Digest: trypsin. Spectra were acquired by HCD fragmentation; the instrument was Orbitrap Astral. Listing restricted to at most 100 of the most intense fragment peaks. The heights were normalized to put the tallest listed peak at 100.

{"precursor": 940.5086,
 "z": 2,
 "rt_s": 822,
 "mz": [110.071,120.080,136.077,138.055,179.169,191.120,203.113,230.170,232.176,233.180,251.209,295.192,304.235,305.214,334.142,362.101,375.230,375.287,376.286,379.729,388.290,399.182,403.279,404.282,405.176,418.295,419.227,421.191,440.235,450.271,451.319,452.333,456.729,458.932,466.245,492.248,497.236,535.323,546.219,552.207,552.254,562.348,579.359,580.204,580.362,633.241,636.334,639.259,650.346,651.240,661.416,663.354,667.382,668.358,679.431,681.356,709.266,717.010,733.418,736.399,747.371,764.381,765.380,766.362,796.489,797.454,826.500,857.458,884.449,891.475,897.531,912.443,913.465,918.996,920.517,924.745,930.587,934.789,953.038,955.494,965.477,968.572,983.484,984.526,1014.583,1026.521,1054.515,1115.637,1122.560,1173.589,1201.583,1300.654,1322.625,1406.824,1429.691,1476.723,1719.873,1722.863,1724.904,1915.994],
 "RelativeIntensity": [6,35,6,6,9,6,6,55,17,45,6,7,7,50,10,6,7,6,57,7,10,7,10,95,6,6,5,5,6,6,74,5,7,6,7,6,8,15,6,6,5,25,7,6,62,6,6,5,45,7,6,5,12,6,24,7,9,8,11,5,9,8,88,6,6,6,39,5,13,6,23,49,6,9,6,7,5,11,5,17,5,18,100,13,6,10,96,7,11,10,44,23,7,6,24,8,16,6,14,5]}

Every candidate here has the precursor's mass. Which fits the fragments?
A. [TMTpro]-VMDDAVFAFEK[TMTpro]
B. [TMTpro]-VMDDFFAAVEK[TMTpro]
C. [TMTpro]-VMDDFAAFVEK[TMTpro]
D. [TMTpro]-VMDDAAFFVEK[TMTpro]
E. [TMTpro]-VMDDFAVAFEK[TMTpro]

Option C. Matched fragment ions of the b and y series: 10 for A, 14 for B, 18 for C, 14 for D and 14 for E.

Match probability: 99%
Assigned peaks:
983.484,b6+
1054.515,b7+
404.282,b1+
765.380,b4+
451.319,y1+
580.362,y2+
376.286,a1+
305.214,cleaved tag
912.443,b5+
650.346,b3+
1201.583,b8+
826.500,y4+
120.080,immonium F
562.348,y2-H2O+
1429.691,b10+
679.431,y3+
897.531,y5+
1300.654,b9+
968.572,y6+
535.323,b2+
884.449,a5+
1173.589,a8+
1026.521,a7+
747.371,b4-H2O+
1476.723,y10+
1115.637,y7+
362.101,int MDD
661.416,y3-H2O+
405.176,int DFAA
965.477,b6-H2O+